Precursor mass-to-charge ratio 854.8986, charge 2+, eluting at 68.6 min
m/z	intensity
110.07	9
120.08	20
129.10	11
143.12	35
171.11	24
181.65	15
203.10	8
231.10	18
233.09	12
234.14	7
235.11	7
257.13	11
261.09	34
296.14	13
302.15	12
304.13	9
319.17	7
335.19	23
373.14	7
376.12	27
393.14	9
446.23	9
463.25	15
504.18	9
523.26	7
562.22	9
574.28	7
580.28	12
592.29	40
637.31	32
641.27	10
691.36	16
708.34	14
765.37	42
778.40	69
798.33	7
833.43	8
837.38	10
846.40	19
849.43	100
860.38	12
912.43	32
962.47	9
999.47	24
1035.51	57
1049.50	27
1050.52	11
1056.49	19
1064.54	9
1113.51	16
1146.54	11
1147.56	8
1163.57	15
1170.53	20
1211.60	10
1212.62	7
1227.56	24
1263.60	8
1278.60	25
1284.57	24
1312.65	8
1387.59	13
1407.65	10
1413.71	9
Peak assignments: 234.14 = y2, 335.19 = y3, 463.25 = y4, 592.29 = y5, 691.36 = y6, 778.40 = y7, 849.43 = y8, 1035.51 = y9, 1163.57 = y10, 1278.60 = y11, 1407.65 = y12, 171.11 = b2, 302.15 = b3, 129.10 = y1-H2O, 446.23 = y4-NH3, 574.28 = y5-H2O, 1146.54 = y10-NH3, 143.12 = a2, 233.09 = internal ME-CO, 261.09 = internal ME, 373.14 = internal EDQ, 376.12 = internal MED, 504.18 = internal MEDQ
What it could be:
#1 AVMEDQWASVEQTSK	99%
Modified residues: none
Molecular formula: C72H113N19O27S
Calculated monoisotopic mass: 1707.7774 Da
Source protein: Bifunctional enzyme CysN/CysC (cysNC, P9WNM5)
Observed mass: 1707.783 Da
Stretches of unproven order: A1-V2, S14-K15

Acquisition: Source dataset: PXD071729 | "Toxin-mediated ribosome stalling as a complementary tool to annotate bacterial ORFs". The sample was prepared from Mycobacterium tuberculosis H37Rv. Digestion of the proteins employed trypsin. Acquisition instrument: Orbitrap Eclipse.